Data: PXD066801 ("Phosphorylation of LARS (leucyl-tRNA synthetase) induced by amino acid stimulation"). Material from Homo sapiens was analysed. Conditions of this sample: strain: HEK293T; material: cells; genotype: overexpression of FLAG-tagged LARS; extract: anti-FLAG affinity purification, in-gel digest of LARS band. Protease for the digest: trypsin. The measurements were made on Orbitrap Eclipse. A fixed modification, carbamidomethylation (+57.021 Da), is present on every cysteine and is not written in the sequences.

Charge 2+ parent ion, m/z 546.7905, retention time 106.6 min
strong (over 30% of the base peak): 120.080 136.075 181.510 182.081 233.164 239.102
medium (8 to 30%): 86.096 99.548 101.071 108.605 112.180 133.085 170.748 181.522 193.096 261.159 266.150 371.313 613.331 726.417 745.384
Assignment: FLSPPALQGY
Match confidence: 99%
Precursor mass error: +1.2 ppm
Explained intensity: 62%
Bonds covered: 6 of 9
From protein: Myb-binding protein 1A (MYBBP1A, Q9BQG0)
Organism: Homo sapiens
Precursor neutral mass: 1091.566 Da
Specificity: one end was not made by the enzyme
Order taken from the database: F1-L2, P4-A6
Explained peaks:
- y1, 182.08
- y2, 239.10
- a2, 233.16
- imm F, 120.08
- imm Y, 136.08
- imm L/I, 86.10
- b2, 261.16
- y7, 745.38
- PPA internal, 266.15
- b7, 726.42
- b6, 613.33
- imm Q, 101.07